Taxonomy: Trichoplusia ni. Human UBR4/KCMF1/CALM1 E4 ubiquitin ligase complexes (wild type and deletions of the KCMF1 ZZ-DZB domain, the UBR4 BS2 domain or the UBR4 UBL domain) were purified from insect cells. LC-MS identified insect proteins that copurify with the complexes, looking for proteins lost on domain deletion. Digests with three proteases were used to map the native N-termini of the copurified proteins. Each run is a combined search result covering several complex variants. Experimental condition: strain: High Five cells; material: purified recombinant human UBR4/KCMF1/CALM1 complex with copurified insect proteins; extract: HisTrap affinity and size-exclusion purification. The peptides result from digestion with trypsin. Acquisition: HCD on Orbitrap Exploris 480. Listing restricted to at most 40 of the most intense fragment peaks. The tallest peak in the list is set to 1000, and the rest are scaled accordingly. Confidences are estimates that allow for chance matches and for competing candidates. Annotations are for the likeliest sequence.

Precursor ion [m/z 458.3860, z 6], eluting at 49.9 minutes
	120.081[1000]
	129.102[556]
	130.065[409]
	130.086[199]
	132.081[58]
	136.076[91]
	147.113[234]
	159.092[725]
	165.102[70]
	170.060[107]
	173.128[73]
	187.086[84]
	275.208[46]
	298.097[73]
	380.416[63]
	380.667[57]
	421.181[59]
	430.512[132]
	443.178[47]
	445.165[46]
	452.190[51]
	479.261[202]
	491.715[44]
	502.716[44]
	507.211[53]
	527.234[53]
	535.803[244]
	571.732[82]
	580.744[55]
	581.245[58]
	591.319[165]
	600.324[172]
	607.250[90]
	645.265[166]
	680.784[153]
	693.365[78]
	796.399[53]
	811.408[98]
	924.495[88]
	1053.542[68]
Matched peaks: {"120.081": "imm F", "159.092": "imm W", "129.102": "y1-H2O", "535.803": "y8++", "147.113": "y1", "479.261": "y7++", "130.086": "y1-NH3", "600.324": "y9++", "645.265": "b10++", "591.319": "y9-H2O++", "680.784": "b11++", "430.512": "b10+++", "136.076": "imm Y", "693.365": "y10++", "298.097": "internal C(+57.02)H", "581.245": "b9++ M+1", "580.744": "b9++", "275.208": "y2", "445.165": "b3"}
Possible identities:
  FC(+57.02)HQQGHHQEAWEIERFSYKK (90%)
PTMs: carbamidomethylation on C2
Theoretical neutral mass: 2744.2666 Da
Precursor error: +2.1 ppm
Bonds covered: 9 of 20
Protein: Remodeling and spacing factor 1-like (LOC113497447, A0A7E5VXF6)
Observed mass: 2744.272 Da